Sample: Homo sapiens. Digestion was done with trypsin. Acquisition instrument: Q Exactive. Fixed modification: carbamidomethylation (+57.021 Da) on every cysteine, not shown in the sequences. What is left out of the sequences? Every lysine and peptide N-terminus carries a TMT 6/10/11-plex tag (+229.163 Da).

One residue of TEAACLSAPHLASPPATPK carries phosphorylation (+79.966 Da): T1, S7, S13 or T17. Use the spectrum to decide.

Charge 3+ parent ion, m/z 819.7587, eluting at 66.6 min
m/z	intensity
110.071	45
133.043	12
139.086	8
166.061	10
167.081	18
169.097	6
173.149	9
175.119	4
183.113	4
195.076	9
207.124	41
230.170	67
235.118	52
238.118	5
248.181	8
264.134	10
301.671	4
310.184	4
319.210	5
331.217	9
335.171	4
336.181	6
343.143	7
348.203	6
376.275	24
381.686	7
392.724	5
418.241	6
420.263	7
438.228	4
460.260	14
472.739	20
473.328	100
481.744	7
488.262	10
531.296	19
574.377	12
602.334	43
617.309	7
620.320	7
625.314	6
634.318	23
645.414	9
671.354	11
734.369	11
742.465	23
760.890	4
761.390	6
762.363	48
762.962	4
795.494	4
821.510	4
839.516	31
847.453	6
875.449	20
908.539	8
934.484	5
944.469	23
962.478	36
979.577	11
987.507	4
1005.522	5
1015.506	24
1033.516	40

The assignment to S13 agrees with y3 at 574.377, y5 at 742.465 and y6 at 839.516, while the assignment to T17 does not. The fragment evidence, b10²⁺ at 634.318, b7 at 962.478 and b8 at 1033.516, agrees with S13 but not with S7. Fits S13, not T1: b4 at 602.334, b5 at 762.363 and b8 at 1033.516. The modification is on S13: TEAACLSAPHLAS(ph)PPATPK.

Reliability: 99%
Fragment annotation: 376.275 -> y1 | 473.328 -> y2 | 574.377 -> y3 | 645.414 -> y4 | 742.465 -> y5 | 839.516 -> y6 | 420.263 -> y6²⁺ | 331.217 -> b1 | 460.260 -> b2 | 531.296 -> b3 | 602.334 -> b4 | 762.363 -> b5 | 875.449 -> b6 | 962.478 -> b7 | 1033.516 -> b8 | 634.318 -> b10²⁺ | 821.510 -> y6-H2O | 908.539 -> y7-H3PO4 | 979.577 -> y8-H3PO4 | 944.469 -> b7-H2O | 1015.506 -> b8-H2O | 625.314 -> b10-H2O²⁺ | 760.890 -> b13-H3PO4²⁺ | 734.369 -> a5 | 847.453 -> a6 | 934.484 -> a7 | 1005.522 -> a8 | 169.097 -> int AP | 207.124 -> int PH-CO | 235.118 -> int PH | 348.203 -> int PHL | 110.071 -> imm. H | 133.043 -> imm. C(cam) | 230.170 -> tag ion | 761.390 -> b13-H3PO4²⁺ 13C